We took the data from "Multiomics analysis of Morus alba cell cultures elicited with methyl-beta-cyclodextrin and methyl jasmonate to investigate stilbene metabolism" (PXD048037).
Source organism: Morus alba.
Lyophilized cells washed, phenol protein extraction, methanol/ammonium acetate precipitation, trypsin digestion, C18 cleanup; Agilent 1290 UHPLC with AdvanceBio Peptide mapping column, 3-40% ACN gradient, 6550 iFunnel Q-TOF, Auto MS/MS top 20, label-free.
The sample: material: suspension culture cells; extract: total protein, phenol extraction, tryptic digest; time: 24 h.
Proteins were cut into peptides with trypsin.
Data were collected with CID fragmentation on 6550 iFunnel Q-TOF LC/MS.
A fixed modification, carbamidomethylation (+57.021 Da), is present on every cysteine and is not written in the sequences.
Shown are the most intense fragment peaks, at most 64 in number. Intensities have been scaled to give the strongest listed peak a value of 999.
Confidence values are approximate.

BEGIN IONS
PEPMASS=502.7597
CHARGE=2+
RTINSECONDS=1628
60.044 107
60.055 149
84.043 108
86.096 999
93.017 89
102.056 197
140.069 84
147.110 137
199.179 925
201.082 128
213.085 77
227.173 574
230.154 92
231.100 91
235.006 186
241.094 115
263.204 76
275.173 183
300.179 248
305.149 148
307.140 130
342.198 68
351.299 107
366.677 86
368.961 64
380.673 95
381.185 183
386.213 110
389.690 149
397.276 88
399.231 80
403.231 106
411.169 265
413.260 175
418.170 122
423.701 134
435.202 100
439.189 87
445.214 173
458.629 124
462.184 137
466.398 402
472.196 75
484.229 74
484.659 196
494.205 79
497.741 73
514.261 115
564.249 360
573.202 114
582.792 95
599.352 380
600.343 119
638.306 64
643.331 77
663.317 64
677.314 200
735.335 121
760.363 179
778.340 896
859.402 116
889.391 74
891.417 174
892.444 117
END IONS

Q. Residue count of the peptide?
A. The peptide is 8 residues long.

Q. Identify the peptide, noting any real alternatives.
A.
- ILDVEQCK	very strong, 99%

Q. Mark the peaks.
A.
imm(E-H2O)	84.043
imm(L/I)	86.096
y1	147.110
a2	199.179
b2	227.173
y2	307.140
b3	342.198
y6-H2O²⁺	380.673
y3-NH3	418.170
y3	435.202
internal DVEQ	472.196
y4	564.249
y5	663.317
y6	778.340
y7	891.417

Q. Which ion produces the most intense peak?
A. You are looking at imm(L/I) at m/z 86.096, which corresponds to the immonium ion of leucine or isoleucine.